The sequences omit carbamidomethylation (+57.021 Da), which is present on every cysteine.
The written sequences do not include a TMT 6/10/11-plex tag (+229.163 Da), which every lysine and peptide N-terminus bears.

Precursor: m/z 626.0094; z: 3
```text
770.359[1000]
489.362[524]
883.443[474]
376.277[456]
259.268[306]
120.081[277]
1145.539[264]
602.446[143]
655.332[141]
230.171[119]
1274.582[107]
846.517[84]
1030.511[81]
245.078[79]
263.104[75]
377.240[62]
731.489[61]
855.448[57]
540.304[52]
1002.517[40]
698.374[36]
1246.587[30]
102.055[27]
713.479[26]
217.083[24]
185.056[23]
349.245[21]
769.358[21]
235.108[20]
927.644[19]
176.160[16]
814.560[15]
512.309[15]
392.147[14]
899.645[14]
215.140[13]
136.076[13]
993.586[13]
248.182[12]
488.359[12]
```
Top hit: FYDDLFDELLK
Conf.: near certain
Modifications: only the fixed ones | Calculated monoisotopic mass: 1875.0072 Da | Mass error: -0.4 ppm | Explained intensity: 90% | Cleavages seen: 10 of 10 | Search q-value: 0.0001 | Protein match: Aryl-phospho-beta-D-glucosidase BglH (bglH, P40740) | Residues: 108-118 | Precursor neutral mass: 1875.006 Da | Residues the ladder does not order: none
Identified fragments:
102.055	immonium E
120.081	immonium F
136.076	immonium Y
217.083	int. DE-CO
230.171	intact tag
235.108	int. FD-CO
245.078	int. DE
263.104	int. FD
349.245	a(1)
376.277	y(1)
377.240	b(1)
392.147	int. FDE
489.362	y(2)
512.309	a(2)
540.304	b(2)
602.446	y(3)
655.332	b(3)
713.479	y(4)-H2O
731.489	y(4)
770.359	b(4)
846.517	y(5)
855.448	a(5)
883.443	b(5)
993.586	y(6)
1002.517	a(6)
1030.511	b(6)
1145.539	b(7)
1246.587	a(8)
1274.582	b(8)

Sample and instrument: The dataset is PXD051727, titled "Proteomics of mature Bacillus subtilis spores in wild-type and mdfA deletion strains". Sample source (organism): Bacillus subtilis PY79. Sample conditions: strain: PY79; material: mature spores; extract: high pH reversed-phase peptide fraction; fraction: 4. The peptides result from digestion with trypsin. Which instrument? Orbitrap Fusion.